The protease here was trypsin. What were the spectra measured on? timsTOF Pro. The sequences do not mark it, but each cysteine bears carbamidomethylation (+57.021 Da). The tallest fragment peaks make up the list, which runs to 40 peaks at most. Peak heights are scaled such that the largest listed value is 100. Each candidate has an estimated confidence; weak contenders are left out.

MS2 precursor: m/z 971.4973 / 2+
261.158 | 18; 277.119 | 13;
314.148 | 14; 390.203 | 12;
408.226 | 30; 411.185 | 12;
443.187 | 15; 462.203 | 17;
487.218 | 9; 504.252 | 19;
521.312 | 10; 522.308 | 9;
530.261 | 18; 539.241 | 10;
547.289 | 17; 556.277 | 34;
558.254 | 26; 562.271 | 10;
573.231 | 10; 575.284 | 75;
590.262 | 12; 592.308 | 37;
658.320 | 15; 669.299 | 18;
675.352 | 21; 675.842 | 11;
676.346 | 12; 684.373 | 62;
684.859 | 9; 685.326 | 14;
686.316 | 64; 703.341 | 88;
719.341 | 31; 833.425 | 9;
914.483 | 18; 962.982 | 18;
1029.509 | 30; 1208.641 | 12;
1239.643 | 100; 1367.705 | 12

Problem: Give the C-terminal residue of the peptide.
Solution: Lysine, i.e. K.

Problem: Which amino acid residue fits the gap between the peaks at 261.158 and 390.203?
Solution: They sit 129.045 apart, and that matches glutamate (E) (residue mass 129.043).

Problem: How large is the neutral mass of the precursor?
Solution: 1940.980 Da. Working: subtract the proton mass 1.00728 from the m/z, then multiply by 2.

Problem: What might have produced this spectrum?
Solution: LFENAQPIDMVYINFK (99%)

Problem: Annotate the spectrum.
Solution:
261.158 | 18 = b2; 277.119 | 13 = internal FE;
314.148 | 14 = internal NAQ; 390.203 | 12 = b3;
408.226 | 30 = y3; 411.185 | 12 = ?;
443.187 | 15 = internal ENAQ; 462.203 | 17 = internal FENA;
487.218 | 9 = b4-NH3; 504.252 | 19 = b4;
521.312 | 10 = y4; 522.308 | 9 = ?;
530.261 | 18 = ?; 539.241 | 10 = ?;
547.289 | 17 = a5; 556.277 | 34 = ?;
558.254 | 26 = b5-NH3; 562.271 | 10 = ?;
573.231 | 10 = ?; 575.284 | 75 = b5;
590.262 | 12 = ?; 592.308 | 37 = ?;
658.320 | 15 = ?; 669.299 | 18 = ?;
675.352 | 21 = y11-H2O++; 675.842 | 11 = y11-NH3++;
676.346 | 12 = y11-NH3++ isotope; 684.373 | 62 = y5;
684.859 | 9 = ?; 685.326 | 14 = b6-H2O;
686.316 | 64 = b6-NH3; 703.341 | 88 = b6;
719.341 | 31 = internal PIDMVY; 833.425 | 9 = ?;
914.483 | 18 = y7; 962.982 | 18 = prec-NH3++;
1029.509 | 30 = y8; 1208.641 | 12 = ?;
1239.643 | 100 = y10; 1367.705 | 12 = y11

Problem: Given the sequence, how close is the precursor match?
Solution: Calc. m/z 971.4926, error +4.9 ppm.

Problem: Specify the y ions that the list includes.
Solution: y3, y4, y5, y7, y8, y10 and y11.

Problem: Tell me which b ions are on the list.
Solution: b2, b3, b4, b5 and b6.